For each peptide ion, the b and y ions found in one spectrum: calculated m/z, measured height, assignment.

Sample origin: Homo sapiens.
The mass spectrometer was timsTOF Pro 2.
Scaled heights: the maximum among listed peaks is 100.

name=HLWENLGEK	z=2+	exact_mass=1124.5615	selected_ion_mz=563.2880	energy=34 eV
(251.150) 93 b2
(276.155) 37 y2
(333.177) 45 y3
(446.261) 61 y4
(560.304) 64 y5
(566.272) 59 b4
(680.315) 57 b5
(689.346) 63 y6
(793.399) 53 b6
(850.421) 45 b7
(875.426) 100 y7
(979.463) 14 b8
(988.510) 51 y8

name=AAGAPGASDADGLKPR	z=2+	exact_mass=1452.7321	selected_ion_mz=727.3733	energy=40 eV
(272.172) 78 y2
(368.193) 100 b5
(570.372) 40 y5
(685.399) 88 y6
(756.436) 47 y7
(871.463) 40 y8
(1086.554) 53 y11
(1182.575) 64 b14
(1183.607) 48 y12

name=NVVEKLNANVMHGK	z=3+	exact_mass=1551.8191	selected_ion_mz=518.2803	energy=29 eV
(341.193) 51 y3
(472.234) 21 y4
(556.306) 100 y10++
(620.827) 99 y11++
(670.361) 100 y12++
(675.353) 63 b12++
(719.895) 70 y13++
(756.382) 73 y7
(870.425) 33 y8
(983.509) 64 y9
(1081.600) 34 b10
(1111.604) 53 y10

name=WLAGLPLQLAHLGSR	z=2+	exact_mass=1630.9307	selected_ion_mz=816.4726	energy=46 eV
(300.171) 31 b2
(319.172) 42 y3
(371.208) 49 b3
(428.229) 52 b4
(432.257) 20 y4
(541.313) 34 b5
(569.315) 26 y5
(640.353) 25 y6
(751.450) 29 b7
(753.437) 22 y7
(879.509) 18 b8
(881.495) 21 y8
(994.579) 10 y9
(1063.630) 20 b10
(1091.632) 100 y10
(1200.689) 23 b11
(1204.716) 8 y11
(1261.738) 18 y12
(1332.775) 25 y13
(1445.859) 10 y14

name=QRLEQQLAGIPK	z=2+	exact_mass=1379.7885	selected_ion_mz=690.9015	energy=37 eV
(244.166) 85 y2
(485.308) 75 y5
(598.392) 78 y6
(783.411) 77 b6
(967.532) 59 b8
(1024.553) 89 b9
(1137.637) 100 b10

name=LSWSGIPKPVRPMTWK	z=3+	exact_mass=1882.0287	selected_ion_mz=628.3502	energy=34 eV
(531.256) 17 b5
(611.359) 61 b11++
(620.355) 64 y10++
(662.333) 58 y5
(748.924) 60 y13++
(841.964) 52 y14++
(885.480) 100 y15++
(1014.555) 37 y8
(1239.703) 33 y10

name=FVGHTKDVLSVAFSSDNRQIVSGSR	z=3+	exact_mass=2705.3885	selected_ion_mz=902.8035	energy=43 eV
(441.224) 100 b4
(505.273) 83 y5
(542.272) 57 b5
(762.382) 72 y14++
(785.394) 26 b7
(902.517) 72 y8
(911.974) 34 y17++
(997.547) 43 b9
(1019.022) 47 y19++
(1083.069) 39 y20++
(1133.593) 57 y21++
(1223.130) 39 b23++
(1230.633) 53 y23++

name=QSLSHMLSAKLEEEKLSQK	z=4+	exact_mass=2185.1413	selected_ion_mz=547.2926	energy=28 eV
(302.195) 54 y5++
(362.203) 32 y3
(366.716) 100 y6++
(475.287) 72 y4
(603.382) 59 y5
(616.348) 61 y10++
(651.867) 36 y11++
(695.383) 98 y12++
(732.425) 16 y6
(751.925) 62 y13++
(817.445) 68 y14++
(861.468) 30 y7
(956.496) 7 b17++
(990.510) 37 y8

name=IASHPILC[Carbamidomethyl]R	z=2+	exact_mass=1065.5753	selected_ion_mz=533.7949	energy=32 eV
(409.219) 13 b4
(561.318) 30 y4
(619.356) 8 b6
(658.370) 100 y5
(795.429) 12 y6
(882.461) 18 y7

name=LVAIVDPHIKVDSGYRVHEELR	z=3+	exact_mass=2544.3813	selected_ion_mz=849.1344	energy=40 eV
(284.197) 74 b3
(288.203) 70 y2
(397.281) 78 b4
(417.246) 35 y3
(496.349) 83 b5
(611.376) 45 b6
(623.320) 100 y10++
(683.347) 31 y5
(730.368) 46 y12++
(919.487) 61 y15++
(968.013) 64 y16++
(1025.527) 50 y17++
(1075.061) 59 y18++
(1131.603) 56 y19++
(1158.601) 44 y9
(1167.122) 60 y20++
(1300.762) 32 b12

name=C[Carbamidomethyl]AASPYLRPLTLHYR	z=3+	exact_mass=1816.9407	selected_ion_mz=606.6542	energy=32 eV
(303.112) 21 b3
(584.851) 30 y9++
(689.373) 28 y5
(714.909) 47 y11++
(758.425) 31 y12++
(793.944) 100 y13++
(829.462) 23 y14++
(899.510) 8 y7
(1343.714) 26 b12

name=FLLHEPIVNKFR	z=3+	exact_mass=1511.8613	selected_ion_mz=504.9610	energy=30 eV
(261.160) 41 b2
(322.187) 44 y2
(369.203) 42 b6++
(437.269) 31 y7++
(450.282) 36 y3
(475.279) 34 b8++
(501.790) 46 y8++
(564.325) 100 y4
(570.320) 30 y9++
(626.862) 35 y10++
(640.345) 43 b5
(663.394) 68 y5
(683.404) 35 y11++
(737.398) 36 b6
(776.478) 30 y6
(850.482) 29 b7
(873.531) 92 y7
(949.551) 22 b8
(1002.573) 33 y8
(1063.594) 13 b9
(1139.632) 9 y9

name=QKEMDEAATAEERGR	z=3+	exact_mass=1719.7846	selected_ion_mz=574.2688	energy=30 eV
(257.161) 36 b2
(259.146) 73 y4++
(386.203) 14 b3
(388.242) 16 y3
(445.228) 6 y8++
(480.746) 56 y9++
(545.268) 100 y10++
(602.761) 50 b11++
(602.781) 50 y11++
(632.271) 38 b5
(668.302) 89 y12++
(717.364) 36 y6
(732.823) 70 y13++
(796.870) 53 y14++
(818.411) 43 y7

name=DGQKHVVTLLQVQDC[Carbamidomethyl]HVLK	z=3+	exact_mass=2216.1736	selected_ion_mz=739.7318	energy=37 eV
(260.197) 53 y2
(382.706) 31 b7++
(433.230) 42 b8++
(450.224) 62 y7++
(489.772) 50 b9++
(496.324) 37 y4
(499.758) 35 y8++
(546.314) 93 b10++
(563.787) 46 y9++
(610.343) 39 b11++
(620.329) 53 y10++
(656.355) 26 y5
(659.878) 31 b12++
(665.337) 100 b6
(764.405) 31 b7
(771.382) 33 y6
(776.929) 43 y13++
(781.420) 59 b14++
(865.453) 20 b8
(894.993) 22 y15++
(899.440) 80 y7
(978.537) 24 b9
(979.499) 18 b17++
(998.509) 53 y8
(1036.041) 44 b18++
(1091.621) 27 b10
(1126.567) 22 y9
(1219.679) 43 b11
(1239.651) 55 y10
(1352.735) 6 y11
(1453.783) 22 y12